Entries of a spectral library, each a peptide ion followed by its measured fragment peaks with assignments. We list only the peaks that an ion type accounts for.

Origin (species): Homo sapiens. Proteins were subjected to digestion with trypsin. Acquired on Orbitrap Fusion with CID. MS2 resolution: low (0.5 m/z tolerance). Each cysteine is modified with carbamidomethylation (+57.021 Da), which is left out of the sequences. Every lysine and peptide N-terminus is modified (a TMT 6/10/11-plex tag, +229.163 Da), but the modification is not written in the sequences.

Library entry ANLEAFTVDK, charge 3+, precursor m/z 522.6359
BEGIN PEAKS
[346.22 3] (y4++)
[376.27 9] (y1)
[377.29 1] (y1 13C)
[438.23 3] (b6++)
[473.29 4] (y2-H2O)
[474.45 2] (y2-H2O 13C)
[479.85 18] (b7-H2O++)
[488.91 25] (b7++)
[491.28 54] (y2)
[492.27 7] (y2 13C)
[510.77 7] (y7-H2O++)
[516.75 81] (parent-H2O+++)
[528.31 3] (b3)
[529.42 100] (b8-H2O++)
[538.43 83] (b8++)
[590.34 17] (y3)
[591.35 3] (y3 13C)
[595.91 9] (b9++)
[657.26 3] (b4)
[691.33 5] (y4)
[728.43 7] (b5)
[875.42 7] (b6)
[876.44 2] (b6 13C)
[958.52 5] (b7-H2O)
[976.48 2] (b7)
END PEAKS
Assignment confidence: high